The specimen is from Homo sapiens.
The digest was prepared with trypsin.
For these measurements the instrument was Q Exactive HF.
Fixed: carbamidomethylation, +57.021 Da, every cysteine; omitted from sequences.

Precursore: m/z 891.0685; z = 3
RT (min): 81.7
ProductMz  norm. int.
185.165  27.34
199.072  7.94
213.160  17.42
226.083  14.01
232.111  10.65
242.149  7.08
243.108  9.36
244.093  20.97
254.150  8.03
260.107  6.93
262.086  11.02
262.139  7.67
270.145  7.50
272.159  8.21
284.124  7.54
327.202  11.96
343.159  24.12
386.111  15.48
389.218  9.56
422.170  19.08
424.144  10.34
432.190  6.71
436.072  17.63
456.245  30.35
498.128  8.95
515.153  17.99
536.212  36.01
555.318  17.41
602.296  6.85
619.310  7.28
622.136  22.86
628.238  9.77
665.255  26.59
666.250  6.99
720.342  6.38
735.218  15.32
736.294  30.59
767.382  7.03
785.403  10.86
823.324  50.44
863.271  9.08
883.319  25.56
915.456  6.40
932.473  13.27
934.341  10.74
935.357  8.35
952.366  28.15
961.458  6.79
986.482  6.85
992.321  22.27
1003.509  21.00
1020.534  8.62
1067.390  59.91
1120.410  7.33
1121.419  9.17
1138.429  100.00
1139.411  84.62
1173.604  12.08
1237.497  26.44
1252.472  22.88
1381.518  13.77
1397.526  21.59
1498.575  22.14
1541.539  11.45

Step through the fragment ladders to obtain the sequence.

The precursor has m/z 891.0685 and charge 3+, which gives a neutral mass of 2670.184 Da.

Reading the y ions from the C-terminus, with water plus a proton (19.018) as the start:
y2 262.139: +243.121 = a gap, perhaps D + K, or R + S
y3 422.170: +160.031 = C(+57.02)
y4 536.212: +114.042 = N
y5 665.255: +129.043 = E
y6 736.294: +71.039 = A
y7 823.324: +87.030 = S
y8 952.366: +129.042 = E
y9 1067.390: +115.024 = D
y10 1138.429: +71.039 = A
y11 1237.497: +99.068 = V
y12 1397.526: +160.029 = C(+57.02)
y13 1498.575: +101.049 = T
Beyond the last y ion, up to the whole peptide (MH+): 1172.62 = an unresolved gap

Series: b; read from: N-terminus; start: a proton (1.007):
b2 213.160: +212.153 = a gap, perhaps L/I + V
b3 327.202: +114.042 = N
b4 456.245: +129.043 = E
b5 555.318: +99.073 = V
b7 785.403: +230.085 = a gap, perhaps E + T
b8 932.473: +147.070 = F
b9 1003.509: +71.036 = A
b(n) 1173.604: +170.095 = a gap, perhaps A + V, or G + L/I

What the steps support is [212.153 Da]NEV[230.085 Da]FA[170.095 Da]TCVADESAENC[243.121 Da]; they leave the rest open.

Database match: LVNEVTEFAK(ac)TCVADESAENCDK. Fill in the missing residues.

The gap of 212.153 is LV, calculated 212.152.
The gap of 230.085 is TE, calculated 230.090.
The gap of 170.095 is K(ac), calculated 170.106.
The gap of 243.121 is DK, calculated 243.122.
Its calculated mass is 2670.179 Da, and the precursor gives 2670.184.

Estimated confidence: good
Fragment annotation: 185.165 is a2 | 213.160 is b2 | 226.083 is internal NE-H2O | 232.111 is internal CV-CO | 242.149 is internal AK(ac) | 244.093 is internal NE | 254.150 is internal K(ac)T-H2O | 260.107 is internal CV | 262.086 is internal TC | 262.139 is y2 | 272.159 is internal K(ac)T | 327.202 is b3 | 343.159 is internal VNE | 389.218 is internal FAK(ac) | 422.170 is y3 | 432.190 is internal K(ac)TC | 456.245 is b4 | 536.212 is y4 | 555.318 is b5 | 665.255 is y5 | 736.294 is y6 | 767.382 is b13++ | 785.403 is b7 | 823.324 is y7 | 932.473 is b8 | 952.366 is y8 | 986.482 is b9-NH3 | 1003.509 is b9 | 1067.390 is y9 | 1120.410 is y10-H2O | 1121.419 is y10-H2O isotope | 1138.429 is y10 | 1173.604 is b10 | 1237.497 is y11 | 1397.526 is y12 | 1498.575 is y13